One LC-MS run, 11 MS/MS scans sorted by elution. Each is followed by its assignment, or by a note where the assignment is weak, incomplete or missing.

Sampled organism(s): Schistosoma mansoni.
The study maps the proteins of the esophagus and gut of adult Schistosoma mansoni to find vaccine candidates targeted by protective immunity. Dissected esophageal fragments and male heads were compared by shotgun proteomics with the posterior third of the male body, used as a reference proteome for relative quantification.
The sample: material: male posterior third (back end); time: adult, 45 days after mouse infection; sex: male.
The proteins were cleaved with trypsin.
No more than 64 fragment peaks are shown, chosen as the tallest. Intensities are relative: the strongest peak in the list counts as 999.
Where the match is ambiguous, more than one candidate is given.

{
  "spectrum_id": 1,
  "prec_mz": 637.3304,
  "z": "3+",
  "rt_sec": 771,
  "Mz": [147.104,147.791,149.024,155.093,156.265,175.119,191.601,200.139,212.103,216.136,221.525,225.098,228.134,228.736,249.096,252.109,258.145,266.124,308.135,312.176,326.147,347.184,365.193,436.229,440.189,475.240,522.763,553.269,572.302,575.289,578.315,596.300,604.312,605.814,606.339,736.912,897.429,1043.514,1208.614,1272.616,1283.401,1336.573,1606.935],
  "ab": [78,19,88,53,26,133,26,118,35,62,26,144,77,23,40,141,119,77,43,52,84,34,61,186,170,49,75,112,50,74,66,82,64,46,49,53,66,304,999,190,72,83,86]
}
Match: TSHNIVSKPNKENNAEK (prob. 90%)
Chemical formula: C79H132N26O29; Mass error: +2.1 ppm; Intensity explained: 20%; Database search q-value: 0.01
Assignments: 258.145 [y2-18], 308.135 [b3-18], 326.147 [b3], 365.193 [int(HNI)], 440.189 [b4], 553.269 [b5], 1043.514 [y9]

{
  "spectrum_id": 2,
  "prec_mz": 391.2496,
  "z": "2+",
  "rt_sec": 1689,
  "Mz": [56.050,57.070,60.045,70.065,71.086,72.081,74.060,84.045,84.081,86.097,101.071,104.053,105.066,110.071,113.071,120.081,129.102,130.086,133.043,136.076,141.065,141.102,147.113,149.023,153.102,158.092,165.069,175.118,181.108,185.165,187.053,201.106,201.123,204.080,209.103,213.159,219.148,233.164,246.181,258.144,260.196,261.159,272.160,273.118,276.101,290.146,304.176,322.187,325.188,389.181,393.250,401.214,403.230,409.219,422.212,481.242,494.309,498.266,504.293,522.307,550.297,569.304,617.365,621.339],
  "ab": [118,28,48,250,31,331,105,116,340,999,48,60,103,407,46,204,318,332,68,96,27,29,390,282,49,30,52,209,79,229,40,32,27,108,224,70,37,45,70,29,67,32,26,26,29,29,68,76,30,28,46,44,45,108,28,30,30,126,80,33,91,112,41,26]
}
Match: HALSILK (prob. 65%)
Assignments: 60.045 [immonium S], 84.081 [immonium K-17], 86.097 [immonium L/I], 110.071 [immonium H], 129.102 [y1-18], 130.086 [y1-17], 147.113 [y1], 181.108 [a2], 209.103 [b2], 260.196 [y2], 272.160 [int(ALS)], 304.176 [b3-18], 322.187 [b3], 409.219 [b4], 494.309 [a5], 504.293 [b5-18], 522.307 [b5]

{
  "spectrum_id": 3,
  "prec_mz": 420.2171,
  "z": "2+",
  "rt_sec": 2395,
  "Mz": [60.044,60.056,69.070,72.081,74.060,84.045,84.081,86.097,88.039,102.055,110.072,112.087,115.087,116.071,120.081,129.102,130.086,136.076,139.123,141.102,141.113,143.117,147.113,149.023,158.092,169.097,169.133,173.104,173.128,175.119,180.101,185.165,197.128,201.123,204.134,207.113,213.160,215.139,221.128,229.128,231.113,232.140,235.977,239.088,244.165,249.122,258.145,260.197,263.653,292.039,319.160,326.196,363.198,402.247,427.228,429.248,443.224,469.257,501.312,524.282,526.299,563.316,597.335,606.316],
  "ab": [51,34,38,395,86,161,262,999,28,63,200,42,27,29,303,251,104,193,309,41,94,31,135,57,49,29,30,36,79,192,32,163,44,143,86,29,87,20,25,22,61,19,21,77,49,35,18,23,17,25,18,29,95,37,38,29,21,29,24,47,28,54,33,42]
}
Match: not identified

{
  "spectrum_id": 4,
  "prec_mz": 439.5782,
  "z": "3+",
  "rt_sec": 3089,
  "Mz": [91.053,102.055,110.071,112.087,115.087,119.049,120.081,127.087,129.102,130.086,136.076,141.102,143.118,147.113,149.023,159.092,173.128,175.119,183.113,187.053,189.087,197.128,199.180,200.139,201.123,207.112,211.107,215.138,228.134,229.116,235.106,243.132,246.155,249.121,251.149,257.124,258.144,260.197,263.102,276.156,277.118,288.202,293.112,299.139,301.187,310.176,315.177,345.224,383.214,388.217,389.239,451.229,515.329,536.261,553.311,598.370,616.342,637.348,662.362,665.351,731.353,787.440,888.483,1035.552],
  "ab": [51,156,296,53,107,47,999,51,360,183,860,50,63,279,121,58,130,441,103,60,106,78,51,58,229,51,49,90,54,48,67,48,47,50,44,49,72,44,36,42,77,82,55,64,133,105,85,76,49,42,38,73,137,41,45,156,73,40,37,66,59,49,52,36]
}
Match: KHSSLVFELEK (prob. 90%)
Chemical formula: C60H97N15O18; Mass error: -0.6 ppm; Intensity explained: 34%; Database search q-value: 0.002
Assignments: 102.055 [immonium E], 110.071 [immonium H], 120.081 [immonium F], 129.102 [y1-18], 130.086 [y1-17], 147.113 [y1], 258.144 [y2-18], 276.156 [y2], 389.239 [y3], 553.311 [b5], 665.351 [y5]

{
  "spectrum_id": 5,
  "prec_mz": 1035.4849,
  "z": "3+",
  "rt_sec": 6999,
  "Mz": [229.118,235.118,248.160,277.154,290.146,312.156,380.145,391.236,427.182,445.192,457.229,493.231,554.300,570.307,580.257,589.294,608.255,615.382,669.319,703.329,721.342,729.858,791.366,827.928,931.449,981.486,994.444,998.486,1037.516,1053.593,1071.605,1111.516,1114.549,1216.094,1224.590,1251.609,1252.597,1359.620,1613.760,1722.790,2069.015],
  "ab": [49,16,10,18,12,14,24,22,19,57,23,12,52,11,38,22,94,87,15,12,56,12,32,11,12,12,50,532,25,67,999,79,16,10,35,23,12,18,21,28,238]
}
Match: no reliable match

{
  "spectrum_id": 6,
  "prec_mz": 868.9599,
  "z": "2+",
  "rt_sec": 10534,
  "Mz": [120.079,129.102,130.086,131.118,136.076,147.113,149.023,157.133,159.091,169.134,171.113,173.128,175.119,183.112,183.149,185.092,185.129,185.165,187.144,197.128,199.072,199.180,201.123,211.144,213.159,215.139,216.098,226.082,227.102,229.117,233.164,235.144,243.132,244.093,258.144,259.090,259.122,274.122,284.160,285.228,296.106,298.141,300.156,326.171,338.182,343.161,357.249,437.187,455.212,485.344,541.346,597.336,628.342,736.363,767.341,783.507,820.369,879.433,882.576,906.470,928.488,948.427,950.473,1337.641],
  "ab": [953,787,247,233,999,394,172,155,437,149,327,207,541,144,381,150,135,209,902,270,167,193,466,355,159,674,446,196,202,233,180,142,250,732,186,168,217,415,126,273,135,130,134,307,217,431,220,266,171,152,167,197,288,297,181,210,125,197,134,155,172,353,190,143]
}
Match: unassigned

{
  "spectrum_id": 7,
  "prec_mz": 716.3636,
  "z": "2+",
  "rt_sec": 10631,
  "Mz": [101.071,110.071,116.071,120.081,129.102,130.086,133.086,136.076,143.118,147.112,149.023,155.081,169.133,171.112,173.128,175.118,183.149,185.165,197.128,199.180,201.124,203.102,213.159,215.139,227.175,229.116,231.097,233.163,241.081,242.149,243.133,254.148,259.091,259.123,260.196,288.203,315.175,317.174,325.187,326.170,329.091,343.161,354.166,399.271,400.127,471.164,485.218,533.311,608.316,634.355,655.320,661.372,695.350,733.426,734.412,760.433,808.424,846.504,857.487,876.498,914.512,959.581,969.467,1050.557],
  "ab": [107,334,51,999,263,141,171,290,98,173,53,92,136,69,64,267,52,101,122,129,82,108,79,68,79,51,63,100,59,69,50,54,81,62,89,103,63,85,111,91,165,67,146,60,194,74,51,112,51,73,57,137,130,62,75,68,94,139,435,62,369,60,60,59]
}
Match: no peptide assigned

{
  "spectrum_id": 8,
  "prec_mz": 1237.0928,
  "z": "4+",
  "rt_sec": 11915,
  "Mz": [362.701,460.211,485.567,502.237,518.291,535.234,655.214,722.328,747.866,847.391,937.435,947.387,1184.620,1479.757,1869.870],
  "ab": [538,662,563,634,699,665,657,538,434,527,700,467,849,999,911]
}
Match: no peptide assigned

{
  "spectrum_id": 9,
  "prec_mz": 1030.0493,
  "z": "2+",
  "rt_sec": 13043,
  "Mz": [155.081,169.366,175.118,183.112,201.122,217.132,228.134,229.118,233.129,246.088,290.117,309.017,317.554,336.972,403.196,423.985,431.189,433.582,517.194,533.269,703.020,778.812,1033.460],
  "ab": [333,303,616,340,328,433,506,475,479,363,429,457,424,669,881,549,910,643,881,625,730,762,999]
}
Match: unknown

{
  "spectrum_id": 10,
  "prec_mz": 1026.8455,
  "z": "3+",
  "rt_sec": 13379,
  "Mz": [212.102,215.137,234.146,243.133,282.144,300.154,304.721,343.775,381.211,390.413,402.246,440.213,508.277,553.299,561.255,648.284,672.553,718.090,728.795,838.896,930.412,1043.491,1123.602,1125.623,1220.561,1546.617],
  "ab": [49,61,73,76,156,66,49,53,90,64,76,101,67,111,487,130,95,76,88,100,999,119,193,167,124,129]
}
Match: none found

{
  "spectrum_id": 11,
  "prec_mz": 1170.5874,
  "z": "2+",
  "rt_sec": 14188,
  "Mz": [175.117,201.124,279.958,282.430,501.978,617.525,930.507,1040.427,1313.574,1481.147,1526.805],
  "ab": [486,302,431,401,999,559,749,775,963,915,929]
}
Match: unassigned